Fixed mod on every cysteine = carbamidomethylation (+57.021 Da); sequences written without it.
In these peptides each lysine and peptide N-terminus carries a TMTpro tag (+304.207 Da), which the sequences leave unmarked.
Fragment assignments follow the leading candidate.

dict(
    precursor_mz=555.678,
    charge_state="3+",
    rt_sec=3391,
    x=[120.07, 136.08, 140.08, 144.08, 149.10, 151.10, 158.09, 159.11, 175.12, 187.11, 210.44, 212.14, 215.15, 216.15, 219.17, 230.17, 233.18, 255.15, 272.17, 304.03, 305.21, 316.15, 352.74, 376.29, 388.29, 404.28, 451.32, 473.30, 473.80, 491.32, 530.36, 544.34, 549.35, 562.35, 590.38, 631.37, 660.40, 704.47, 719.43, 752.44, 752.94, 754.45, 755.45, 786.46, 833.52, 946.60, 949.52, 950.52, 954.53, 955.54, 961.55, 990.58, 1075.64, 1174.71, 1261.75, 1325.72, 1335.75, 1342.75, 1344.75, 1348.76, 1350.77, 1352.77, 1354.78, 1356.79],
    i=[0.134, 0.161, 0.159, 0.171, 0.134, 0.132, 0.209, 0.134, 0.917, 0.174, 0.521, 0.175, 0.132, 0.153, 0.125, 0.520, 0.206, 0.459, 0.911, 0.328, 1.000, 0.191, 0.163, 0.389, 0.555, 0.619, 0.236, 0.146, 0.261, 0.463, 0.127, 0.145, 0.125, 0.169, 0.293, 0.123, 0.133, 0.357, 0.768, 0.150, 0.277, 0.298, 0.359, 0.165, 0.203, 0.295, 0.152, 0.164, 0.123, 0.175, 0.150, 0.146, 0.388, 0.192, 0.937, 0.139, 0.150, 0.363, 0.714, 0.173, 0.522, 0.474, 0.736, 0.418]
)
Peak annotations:
158.09	y1-NH3
159.11	SV-CO internal
175.12	y1
187.11	SV internal
255.15	y2-NH3
272.17	y2
305.21	cleaved tag
316.15	SVE internal
352.74	y3^2
376.29	a1
404.28	b1
473.30	b2-H2O
473.80	y5^2
491.32	b2
530.36	KP internal
544.34	EK-H2O internal
562.35	EK internal
590.38	b3
631.37	y8^2
704.47	y3
719.43	b4
833.52	y4
946.60	y5
961.55	b6
1075.64	y6
1174.71	y7
1261.75	y8
Candidate: VSVEIEKPR [99%]
Chemical formula: C62[13C]14H131N15[15N]4O21 | Calculated mass: 1664.0118 Da | Share of listed intensity explained: 51% | Bond coverage: 8 of 8 | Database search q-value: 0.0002 | Neutral mass: 1664.012 Da | Order not fixed by the main ion series: none

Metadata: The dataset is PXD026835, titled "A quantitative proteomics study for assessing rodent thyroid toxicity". The sample comes from Rattus norvegicus. Male Wistar rats were fed the direct thyroid toxicant propylthiouracil or the indirect toxicant phenytoin at two doses for 2 or 4 weeks, or 4 weeks plus 2 weeks recovery, with vehicle-diet controls, to study thyroid toxicity by multi-omics. Liver and thyroid proteomes were measured in TMTpro 16-plex mixes, each combining treatment groups, controls and a pooled reference. The runs here are the two fractions of one liver TMT mix. The sample: strain: Wistar (RjHan:WI), male; material: liver; fraction: 1. Peptides were produced with trypsin as the protease. The instrument was Q Exactive HF, and the fragmentation method was HCD.